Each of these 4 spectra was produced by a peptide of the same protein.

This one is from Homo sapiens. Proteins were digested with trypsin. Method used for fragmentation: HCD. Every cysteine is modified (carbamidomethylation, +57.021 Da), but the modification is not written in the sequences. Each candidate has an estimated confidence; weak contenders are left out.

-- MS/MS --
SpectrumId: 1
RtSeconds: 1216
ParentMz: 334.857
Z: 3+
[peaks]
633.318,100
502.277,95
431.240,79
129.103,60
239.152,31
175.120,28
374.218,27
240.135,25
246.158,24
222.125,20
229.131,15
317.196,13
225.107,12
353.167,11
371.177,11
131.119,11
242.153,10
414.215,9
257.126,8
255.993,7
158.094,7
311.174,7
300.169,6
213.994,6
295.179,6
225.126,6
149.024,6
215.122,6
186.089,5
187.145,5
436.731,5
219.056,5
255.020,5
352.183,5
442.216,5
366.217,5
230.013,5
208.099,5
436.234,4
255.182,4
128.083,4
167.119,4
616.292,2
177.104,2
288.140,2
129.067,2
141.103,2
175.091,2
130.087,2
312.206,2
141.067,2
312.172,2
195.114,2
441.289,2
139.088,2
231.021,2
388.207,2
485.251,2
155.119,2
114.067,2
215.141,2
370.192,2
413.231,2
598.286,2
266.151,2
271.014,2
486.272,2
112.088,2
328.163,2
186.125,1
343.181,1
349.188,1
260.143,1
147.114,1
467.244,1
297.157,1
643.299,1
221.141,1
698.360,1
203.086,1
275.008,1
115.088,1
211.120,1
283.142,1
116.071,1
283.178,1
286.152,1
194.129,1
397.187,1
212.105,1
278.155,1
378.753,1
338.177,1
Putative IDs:
* LQKMAGGAAR [0.99]
Peak labels:
mz,ion
633.318,y7
502.277,y6
431.240,y5
175.120,y1
374.218,y4
246.158,y2
229.131,y2-NH3
317.196,y3
242.153,b2
414.215,y5-NH3
257.126,internal-AGGA
158.094,y1-NH3
300.169,y3-NH3
225.126,b2-NH3
186.089,internal-AGG
436.731,y9-NH3^2
616.292,y7-NH3
129.067,internal-AG
175.091,internal-MA-CO
388.207,internal-QKM
485.251,y6-NH3
112.088,immonium R-NH3
260.143,internal-KM
203.086,internal-MA
278.155,b5-NH3^2

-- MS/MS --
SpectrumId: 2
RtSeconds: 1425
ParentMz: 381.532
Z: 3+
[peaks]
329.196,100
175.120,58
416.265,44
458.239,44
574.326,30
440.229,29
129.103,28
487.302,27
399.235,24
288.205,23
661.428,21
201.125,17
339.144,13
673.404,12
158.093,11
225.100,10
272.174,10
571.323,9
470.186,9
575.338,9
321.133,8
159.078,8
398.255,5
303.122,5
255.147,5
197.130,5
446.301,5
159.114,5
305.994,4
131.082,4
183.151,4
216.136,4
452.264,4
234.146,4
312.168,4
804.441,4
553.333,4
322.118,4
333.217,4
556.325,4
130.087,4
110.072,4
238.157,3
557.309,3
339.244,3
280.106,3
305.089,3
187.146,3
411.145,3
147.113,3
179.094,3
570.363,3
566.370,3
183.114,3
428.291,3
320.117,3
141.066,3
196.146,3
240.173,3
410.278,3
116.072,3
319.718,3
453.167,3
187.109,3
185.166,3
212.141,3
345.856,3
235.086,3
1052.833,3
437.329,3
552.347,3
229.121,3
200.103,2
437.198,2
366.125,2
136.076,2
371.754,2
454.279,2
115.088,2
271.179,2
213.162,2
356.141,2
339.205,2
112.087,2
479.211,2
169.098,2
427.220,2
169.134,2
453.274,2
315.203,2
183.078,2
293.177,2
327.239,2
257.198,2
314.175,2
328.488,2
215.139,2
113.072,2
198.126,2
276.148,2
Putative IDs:
* NSHMVSAQIR [0.99]
Peak labels:
mz,ion
175.120,y1
416.265,y3
487.302,y4
399.235,y3-NH3
288.205,y2
339.144,b3
673.404,y6
158.093,y1-NH3
470.186,b4
321.133,b3-H2O
398.255,y3-H2O
804.441,y7
322.118,b3-NH3
556.325,y5-H2O
110.072,immonium H
557.309,y5-NH3
271.179,y2-NH3
356.141,internal-SHM
112.087,immonium R-NH3

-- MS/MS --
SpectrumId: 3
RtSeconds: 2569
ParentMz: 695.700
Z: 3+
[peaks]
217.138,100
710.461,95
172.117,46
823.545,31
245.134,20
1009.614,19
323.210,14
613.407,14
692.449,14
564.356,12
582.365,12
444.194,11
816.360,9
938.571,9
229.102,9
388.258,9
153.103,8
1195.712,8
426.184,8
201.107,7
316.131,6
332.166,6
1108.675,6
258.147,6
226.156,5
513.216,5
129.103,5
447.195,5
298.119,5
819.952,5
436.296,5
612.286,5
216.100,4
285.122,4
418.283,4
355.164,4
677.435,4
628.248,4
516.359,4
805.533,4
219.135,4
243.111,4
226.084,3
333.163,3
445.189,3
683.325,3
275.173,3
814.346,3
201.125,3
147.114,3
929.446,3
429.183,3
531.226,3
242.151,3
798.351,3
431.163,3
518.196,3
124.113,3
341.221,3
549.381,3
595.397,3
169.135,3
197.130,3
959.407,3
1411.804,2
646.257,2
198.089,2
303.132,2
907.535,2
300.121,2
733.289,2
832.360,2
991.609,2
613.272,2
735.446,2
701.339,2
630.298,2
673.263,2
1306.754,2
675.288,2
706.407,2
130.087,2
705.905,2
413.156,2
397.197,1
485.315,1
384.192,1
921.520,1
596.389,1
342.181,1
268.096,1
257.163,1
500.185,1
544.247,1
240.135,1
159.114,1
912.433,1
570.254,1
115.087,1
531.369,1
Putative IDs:
* MLSDPMSQSVADLPPKLQK [0.99]
Peak labels:
mz,ion
217.138,a2
710.461,y6
823.545,y7
245.134,b2
1009.614,y9
323.210,internal-PPK
613.407,y5
564.356,internal-PPKLQ
444.194,internal-PMSQ
938.571,y8
229.102,internal-PM
388.258,y3
1195.712,y11
201.107,internal-PM-CO
332.166,b3
1108.675,y10
258.147,y2-NH3
226.156,internal-PK
129.103,y1-H2O
447.195,b4
819.952,y15^2
436.296,internal-LPPK
216.100,internal-SQ
285.122,internal-SQS-H2O
516.359,y4
275.173,y2
201.125,internal-LS
147.114,y1
429.183,b4-H2O
531.226,internal-PMSQS
242.151,internal-LQ
431.163,internal-SDPM
959.407,b9-H2O
198.089,internal-SQ-H2O
303.132,internal-SQS
300.121,internal-SDP
991.609,y9-H2O
630.298,internal-PMSQSV
1306.754,y12-NH3
675.288,b6
706.407,y13^2 13C
130.087,y1-NH3
705.905,y13^2
257.163,y2-H2O
544.247,b5

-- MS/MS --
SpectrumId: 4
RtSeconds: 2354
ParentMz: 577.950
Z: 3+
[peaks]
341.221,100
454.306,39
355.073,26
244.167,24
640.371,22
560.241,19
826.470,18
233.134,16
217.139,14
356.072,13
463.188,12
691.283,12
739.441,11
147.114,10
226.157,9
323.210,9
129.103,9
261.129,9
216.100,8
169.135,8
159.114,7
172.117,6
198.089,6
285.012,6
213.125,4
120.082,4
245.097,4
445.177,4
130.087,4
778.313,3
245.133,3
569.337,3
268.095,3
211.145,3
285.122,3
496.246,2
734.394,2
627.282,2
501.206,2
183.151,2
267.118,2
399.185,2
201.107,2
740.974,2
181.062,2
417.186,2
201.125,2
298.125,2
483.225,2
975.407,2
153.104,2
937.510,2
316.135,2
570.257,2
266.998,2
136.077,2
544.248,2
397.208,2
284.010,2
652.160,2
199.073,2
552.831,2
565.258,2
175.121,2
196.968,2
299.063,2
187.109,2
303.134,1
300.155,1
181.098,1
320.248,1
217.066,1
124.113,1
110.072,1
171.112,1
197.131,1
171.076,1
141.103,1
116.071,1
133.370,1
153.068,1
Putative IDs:
* M[+15.9949]LSDPMSQSVADLPPK [0.99]
Peak labels:
mz,ion
341.221,y3
454.306,y4
244.167,y2
640.371,y6
560.241,b5
826.470,y8
233.134,a2
463.188,b4
691.283,b6
739.441,y7
147.114,y1
226.157,y2-H2O
323.210,y3-H2O
129.103,y1-H2O
261.129,b2
216.100,internal-SQ
159.114,internal-SV-CO
198.089,internal-SQ-H2O
445.177,b4-H2O
130.087,y1-NH3
778.313,b7
569.337,y5
211.145,internal-LP
285.122,internal-SQS-H2O
496.246,b5-CH4SO
627.282,b6-CH4SO
183.151,internal-LP-CO
201.125,internal-LS
298.125,internal-PMS-H2O
937.510,y9-NH3
316.135,internal-PMS
397.208,internal-ADLP
187.109,internal-SV
303.134,internal-SQS
300.155,internal-ADL
171.112,y3^2
197.131,b2-CH4SO

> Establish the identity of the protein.
G protein-activated inward rectifier potassium channel 1 (KCNJ3, P48549).

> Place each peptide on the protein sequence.
NSHMVSAQIR (220-229), MLSDPMSQSVADLPPK (458-473), MLSDPMSQSVADLPPKLQK (458-476), LQKMAGGAAR (474-483).

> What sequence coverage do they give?
In residues: 36 of 501, or 7%.